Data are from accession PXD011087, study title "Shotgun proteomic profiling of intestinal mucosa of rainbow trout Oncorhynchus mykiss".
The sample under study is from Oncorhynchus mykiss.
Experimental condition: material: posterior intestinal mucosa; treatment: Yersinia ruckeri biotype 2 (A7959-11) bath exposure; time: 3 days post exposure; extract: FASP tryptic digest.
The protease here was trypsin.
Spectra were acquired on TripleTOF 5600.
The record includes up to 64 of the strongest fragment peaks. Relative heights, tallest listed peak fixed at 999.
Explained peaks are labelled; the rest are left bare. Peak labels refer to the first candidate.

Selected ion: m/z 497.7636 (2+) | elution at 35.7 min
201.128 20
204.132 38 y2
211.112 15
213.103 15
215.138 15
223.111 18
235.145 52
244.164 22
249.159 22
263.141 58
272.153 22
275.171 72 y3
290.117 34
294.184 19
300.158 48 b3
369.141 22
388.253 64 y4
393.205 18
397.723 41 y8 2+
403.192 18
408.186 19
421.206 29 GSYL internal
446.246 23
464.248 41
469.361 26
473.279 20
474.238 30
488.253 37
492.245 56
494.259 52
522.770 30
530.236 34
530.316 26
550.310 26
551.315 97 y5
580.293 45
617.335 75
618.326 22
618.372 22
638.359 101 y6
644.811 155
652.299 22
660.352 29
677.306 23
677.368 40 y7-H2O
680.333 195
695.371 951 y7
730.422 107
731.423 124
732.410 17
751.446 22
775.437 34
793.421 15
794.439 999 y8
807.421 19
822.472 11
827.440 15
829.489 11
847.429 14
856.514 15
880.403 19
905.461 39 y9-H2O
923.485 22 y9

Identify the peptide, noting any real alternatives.
AEVGSYLAGK
Match probability: 0.99
Other candidates: none close

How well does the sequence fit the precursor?
The calculated m/z is 497.7638, so the error is -0.5 ppm.

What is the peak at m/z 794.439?
At m/z 794.439: y8, corresponding to the last 8 residues (VGSYLAGK), charge 1+.

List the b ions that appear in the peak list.
b3.